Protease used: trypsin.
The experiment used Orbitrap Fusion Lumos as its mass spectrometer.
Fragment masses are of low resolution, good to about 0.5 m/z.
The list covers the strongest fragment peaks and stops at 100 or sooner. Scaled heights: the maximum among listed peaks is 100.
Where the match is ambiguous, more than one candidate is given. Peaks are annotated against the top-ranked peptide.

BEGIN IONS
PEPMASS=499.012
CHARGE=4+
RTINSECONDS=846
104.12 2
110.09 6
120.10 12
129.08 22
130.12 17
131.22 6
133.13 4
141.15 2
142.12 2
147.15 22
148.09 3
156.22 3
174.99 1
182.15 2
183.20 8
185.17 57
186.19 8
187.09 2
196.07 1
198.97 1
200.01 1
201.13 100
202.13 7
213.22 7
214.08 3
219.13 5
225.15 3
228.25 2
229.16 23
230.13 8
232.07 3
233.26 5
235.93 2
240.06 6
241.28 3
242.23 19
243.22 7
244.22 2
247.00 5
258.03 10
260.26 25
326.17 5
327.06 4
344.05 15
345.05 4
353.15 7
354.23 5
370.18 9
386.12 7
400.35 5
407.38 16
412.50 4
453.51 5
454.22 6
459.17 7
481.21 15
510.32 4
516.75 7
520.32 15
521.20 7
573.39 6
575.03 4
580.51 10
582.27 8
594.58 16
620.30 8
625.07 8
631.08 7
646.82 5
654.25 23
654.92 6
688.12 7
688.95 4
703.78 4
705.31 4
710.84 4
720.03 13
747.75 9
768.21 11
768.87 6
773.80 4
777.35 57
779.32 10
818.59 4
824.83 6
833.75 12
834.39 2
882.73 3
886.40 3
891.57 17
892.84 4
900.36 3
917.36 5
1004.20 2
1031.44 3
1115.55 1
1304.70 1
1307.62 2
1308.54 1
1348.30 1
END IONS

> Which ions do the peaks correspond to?
147.15 [y_1 +K] | 260.26 [y_2 +L] | 407.38 [y_3 +F] | 520.32 [y_4 +L] | 779.32 [y_6 +C[Carbamidomethyl]V] | 1031.44 [y_8 +DH] | 580.51 [y_9^2+ +K] | 654.25 [y_10^2+ +F] | 777.35 [y_12^2+ +DM] | 833.75 [y_13^2+ +L] | 594.58 [y_14^3+ +D] | 213.22 [b_2 +VI] | 834.39 [b_7] | 129.08 [y_1-H2O] | 242.23 [y_2-H2O] | 185.17 [a_2] | 104.12 [imm(M)] | 110.09 [imm(H)] | 120.10 [imm(F)] | 521.20 [y_4 isotope]

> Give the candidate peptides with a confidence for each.
- VIDLDMFKDHC[Carbamidomethyl]VLFLK (0.99)